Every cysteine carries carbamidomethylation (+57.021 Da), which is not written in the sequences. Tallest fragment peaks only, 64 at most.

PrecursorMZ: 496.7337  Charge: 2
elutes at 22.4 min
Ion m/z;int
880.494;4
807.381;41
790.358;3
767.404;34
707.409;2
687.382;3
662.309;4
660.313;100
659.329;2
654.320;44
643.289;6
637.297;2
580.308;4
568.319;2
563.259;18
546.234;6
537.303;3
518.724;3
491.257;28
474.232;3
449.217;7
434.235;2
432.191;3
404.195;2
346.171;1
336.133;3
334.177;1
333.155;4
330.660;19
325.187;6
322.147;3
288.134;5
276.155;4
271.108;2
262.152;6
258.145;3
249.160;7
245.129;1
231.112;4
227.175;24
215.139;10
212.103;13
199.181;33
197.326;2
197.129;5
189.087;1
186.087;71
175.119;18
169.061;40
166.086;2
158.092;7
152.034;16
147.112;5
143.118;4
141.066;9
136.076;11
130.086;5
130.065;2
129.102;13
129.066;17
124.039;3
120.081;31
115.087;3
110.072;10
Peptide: no confident match
Measured neutral mass: 991.453 Da

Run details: The sample was taken from Homo sapiens. Recorded for this sample: material: sputum. Protein cleavage by trypsin. Instrument of acquisition: Q Exactive HF.